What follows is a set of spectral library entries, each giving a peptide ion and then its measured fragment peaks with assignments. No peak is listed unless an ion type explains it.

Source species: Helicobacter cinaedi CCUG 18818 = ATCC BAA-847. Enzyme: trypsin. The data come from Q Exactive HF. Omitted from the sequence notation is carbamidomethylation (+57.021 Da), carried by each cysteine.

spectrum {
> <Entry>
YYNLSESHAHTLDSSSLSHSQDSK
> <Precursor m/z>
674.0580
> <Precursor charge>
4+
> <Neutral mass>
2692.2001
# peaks
Mz 110.072 Int 0.11 immonium H
Mz 129.102 Int 0.11 y1-H2O
Mz 130.086 Int 0.05 y1-NH3
Mz 136.076 Int 1.00 immonium Y
Mz 147.113 Int 0.06 y1
Mz 200.139 Int 0.20 internal NL-CO
Mz 225.098 Int 0.04 internal SH
Mz 228.134 Int 0.07 internal NL
Mz 234.145 Int 0.27 y2
Mz 278.113 Int 0.09 internal YN
Mz 299.138 Int 0.56 a2
Mz 327.134 Int 0.12 b2
Mz 441.176 Int 0.11 b3
Mz 468.180 Int 0.04 internal HSQD
Mz 564.261 Int 0.13 y5
Mz 581.779 Int 0.03 y11++
Mz 701.323 Int 0.10 y6
Mz 713.984 Int 0.04 y20+++
Mz 714.325 Int 0.06 y20+++ isotope
Mz 788.354 Int 0.15 y7
Mz 806.372 Int 0.03 y15-NH3++
Mz 814.875 Int 0.04 y15++
Mz 901.434 Int 0.05 y8
Mz 953.914 Int 0.06 y18-NH3++
Mz 988.465 Int 0.06 y9
Mz 1061.481 Int 0.03 y20-H2O++
Mz 1070.479 Int 0.09 y20++
Mz 1075.494 Int 0.04 y10
Mz 1162.530 Int 0.06 y11
Mz 1277.570 Int 0.04 y12
}
Chance of being right: 0.99